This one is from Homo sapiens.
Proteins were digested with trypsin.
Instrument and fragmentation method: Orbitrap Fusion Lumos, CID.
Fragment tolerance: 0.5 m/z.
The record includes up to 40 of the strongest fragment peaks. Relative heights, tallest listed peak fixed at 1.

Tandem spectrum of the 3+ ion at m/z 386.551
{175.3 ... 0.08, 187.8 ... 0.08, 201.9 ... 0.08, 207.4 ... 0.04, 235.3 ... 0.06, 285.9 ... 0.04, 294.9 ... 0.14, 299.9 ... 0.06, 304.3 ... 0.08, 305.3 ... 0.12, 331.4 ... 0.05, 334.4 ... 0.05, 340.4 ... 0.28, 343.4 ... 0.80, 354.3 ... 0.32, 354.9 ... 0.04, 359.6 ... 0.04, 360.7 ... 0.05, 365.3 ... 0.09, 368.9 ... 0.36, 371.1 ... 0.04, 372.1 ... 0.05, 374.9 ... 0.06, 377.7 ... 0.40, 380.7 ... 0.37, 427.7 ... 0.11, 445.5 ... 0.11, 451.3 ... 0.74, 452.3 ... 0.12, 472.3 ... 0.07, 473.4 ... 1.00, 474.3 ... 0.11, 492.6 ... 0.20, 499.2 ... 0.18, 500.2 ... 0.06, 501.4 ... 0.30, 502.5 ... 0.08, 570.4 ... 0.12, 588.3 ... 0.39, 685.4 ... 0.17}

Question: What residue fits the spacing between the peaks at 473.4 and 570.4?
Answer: gap=97.0; residue=proline (P); residue mass=97.1

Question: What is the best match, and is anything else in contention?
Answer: (+304.21)-PAPHFER (high)

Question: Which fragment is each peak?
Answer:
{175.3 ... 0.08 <y1>, 187.8 ... 0.08 <unknown>, 201.9 ... 0.08 <unknown>, 207.4 ... 0.04 <unknown>, 235.3 ... 0.06 <unknown>, 285.9 ... 0.04 <unknown>, 294.9 ... 0.14 <y4^2+>, 299.9 ... 0.06 <unknown>, 304.3 ... 0.08 <y2>, 305.3 ... 0.12 <unknown>, 331.4 ... 0.05 <unknown>, 334.4 ... 0.05 <unknown>, 340.4 ... 0.28 <unknown>, 343.4 ... 0.80 <y5^2+>, 354.3 ... 0.32 <b4^2+>, 354.9 ... 0.04 <unknown>, 359.6 ... 0.04 <unknown>, 360.7 ... 0.05 <unknown>, 365.3 ... 0.09 <unknown>, 368.9 ... 0.36 <unknown>, 371.1 ... 0.04 <unknown>, 372.1 ... 0.05 <unknown>, 374.9 ... 0.06 <unknown>, 377.7 ... 0.40 <unknown>, 380.7 ... 0.37 <p-H2O^3+>, 427.7 ... 0.11 <b5^2+>, 445.5 ... 0.11 <unknown>, 451.3 ... 0.74 <y3>, 452.3 ... 0.12 <y3 13C>, 472.3 ... 0.07 <unknown>, 473.4 ... 1.00 <b2>, 474.3 ... 0.11 <b2 13C>, 492.6 ... 0.20 <b6^2+>, 499.2 ... 0.18 <unknown>, 500.2 ... 0.06 <unknown>, 501.4 ... 0.30 <unknown>, 502.5 ... 0.08 <unknown>, 570.4 ... 0.12 <b3>, 588.3 ... 0.39 <y4>, 685.4 ... 0.17 <y5>}

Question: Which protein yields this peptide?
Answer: Band 4.1-like protein 2 (EPB41L2, O43491), residues 535 to 541 (not unique: other genes encoding it, 1).

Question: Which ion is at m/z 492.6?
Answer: The ion b6^2+ gives the peak at m/z 492.6; it corresponds to the first 6 residues (PAPHFE), charge 2+.

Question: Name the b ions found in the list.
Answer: b2, b3, b4, b5 and b6.